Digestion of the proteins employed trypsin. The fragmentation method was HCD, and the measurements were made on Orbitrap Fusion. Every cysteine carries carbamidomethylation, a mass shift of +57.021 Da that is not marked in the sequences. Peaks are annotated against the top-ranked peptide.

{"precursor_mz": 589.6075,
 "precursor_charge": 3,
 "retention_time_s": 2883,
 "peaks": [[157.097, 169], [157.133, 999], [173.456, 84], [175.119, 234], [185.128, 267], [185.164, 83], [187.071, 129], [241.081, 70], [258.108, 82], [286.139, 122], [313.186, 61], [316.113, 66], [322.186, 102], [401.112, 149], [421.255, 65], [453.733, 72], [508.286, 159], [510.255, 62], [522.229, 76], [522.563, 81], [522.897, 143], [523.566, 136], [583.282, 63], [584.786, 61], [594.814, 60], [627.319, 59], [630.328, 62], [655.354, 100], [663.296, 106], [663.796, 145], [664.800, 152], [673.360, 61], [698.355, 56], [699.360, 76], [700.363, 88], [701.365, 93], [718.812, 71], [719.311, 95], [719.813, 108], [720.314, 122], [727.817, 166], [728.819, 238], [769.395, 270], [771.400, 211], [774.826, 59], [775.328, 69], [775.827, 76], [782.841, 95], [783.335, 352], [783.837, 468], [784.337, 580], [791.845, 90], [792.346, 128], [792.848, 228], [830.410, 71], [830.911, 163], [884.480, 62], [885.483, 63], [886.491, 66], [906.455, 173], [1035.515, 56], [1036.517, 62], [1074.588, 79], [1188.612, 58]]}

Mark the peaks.
175.119 (y1+), 322.186 (y2+), 421.255 (y3+), 508.286 (y4+), 655.354 (y5+), 769.395 (y6+), 906.455 (y7+), 453.733 (y7++), 583.282 (y9++), 663.296 (y10++), 727.817 (y11++), 791.845 (y12++), 185.128 (b2+), 313.186 (b3+), 718.812 (y11-H2O++), 782.841 (y12-H2O++), 783.335 (y12-NH3++), 157.133 (a2+), 663.796 (y10++ M+1), 719.311 (y11-H2O++ M+1), 719.813 (y11-H2O++ M+2), 720.314 (y11-H2O++ M+3), 783.837 (y12-NH3++ M+1), 784.337 (y12-NH3++ M+2), 792.346 (y12++ M+1), 792.848 (y12++ M+2)

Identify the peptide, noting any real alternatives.
ALQECMQHNFSVFR
Reliability: 99%
Close rivals: n/a

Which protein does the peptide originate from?
Succinate dehydrogenase flavoprotein subunit (sdhA, P0AC43), residues 462 to 475.

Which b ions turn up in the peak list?
b2 and b3.

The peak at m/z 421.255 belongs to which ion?
At m/z 421.255 the ion is y3+, which denotes the last 3 residues (VFR), charge 1+.